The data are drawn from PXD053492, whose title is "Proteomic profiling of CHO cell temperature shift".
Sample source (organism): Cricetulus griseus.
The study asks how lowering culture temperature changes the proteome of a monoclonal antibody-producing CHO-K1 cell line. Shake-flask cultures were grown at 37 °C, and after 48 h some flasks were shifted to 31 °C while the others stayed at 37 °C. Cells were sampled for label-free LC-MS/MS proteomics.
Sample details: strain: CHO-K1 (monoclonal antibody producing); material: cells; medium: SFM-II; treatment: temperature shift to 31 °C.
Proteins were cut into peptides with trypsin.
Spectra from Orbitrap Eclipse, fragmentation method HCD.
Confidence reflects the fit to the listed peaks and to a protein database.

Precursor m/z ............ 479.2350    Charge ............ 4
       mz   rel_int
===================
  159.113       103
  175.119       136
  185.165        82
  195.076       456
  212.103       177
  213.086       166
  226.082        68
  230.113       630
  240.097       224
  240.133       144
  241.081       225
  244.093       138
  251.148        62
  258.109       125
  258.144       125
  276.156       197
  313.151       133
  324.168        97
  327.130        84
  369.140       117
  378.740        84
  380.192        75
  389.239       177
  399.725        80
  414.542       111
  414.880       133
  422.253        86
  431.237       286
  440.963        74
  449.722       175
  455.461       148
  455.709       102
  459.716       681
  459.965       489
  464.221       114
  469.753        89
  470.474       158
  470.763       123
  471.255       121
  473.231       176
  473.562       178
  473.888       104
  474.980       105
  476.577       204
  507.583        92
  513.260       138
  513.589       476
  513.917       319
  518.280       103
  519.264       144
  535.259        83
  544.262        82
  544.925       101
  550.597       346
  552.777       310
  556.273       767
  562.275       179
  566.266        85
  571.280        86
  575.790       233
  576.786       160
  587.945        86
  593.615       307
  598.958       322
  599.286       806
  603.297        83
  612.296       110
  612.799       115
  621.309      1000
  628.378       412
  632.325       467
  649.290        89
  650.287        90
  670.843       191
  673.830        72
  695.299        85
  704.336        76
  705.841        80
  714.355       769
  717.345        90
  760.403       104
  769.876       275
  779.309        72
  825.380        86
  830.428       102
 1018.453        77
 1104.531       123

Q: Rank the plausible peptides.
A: TQEQSVHNETKNELEK
Confidence in the match: almost certain

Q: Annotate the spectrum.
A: 212.103 b2-H2O | 213.086 b2-NH3 | 230.113 b2 | 258.144 y2-H2O | 276.156 y2 | 324.168 internal SVH | 389.239 y3 | 414.542 y10 3+ | 414.880 y10 3+ iso1 | 431.237 y7 2+ | 474.980 precursor-NH3 4+ | 476.577 y12 3+ | 518.280 y4 | 519.264 y13 3+ | 544.262 y9-NH3 2+ | 552.777 y9 2+ | 562.275 y14 3+ | 612.296 y10-H2O 2+ | 612.799 y10-NH3 2+ | 621.309 y10 2+ | 632.325 y5 | 670.843 y11 2+ | 705.841 y12-NH3 2+ | 714.355 y12 2+ | 769.876 y13-NH3 2+

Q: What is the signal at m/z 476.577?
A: It is y12 3+ at m/z 476.577: the last 12 residues (SVHNETKNELEK), charge 3+.

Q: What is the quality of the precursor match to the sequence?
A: Theory gives m/z 479.2354; the error is then -0.9 ppm.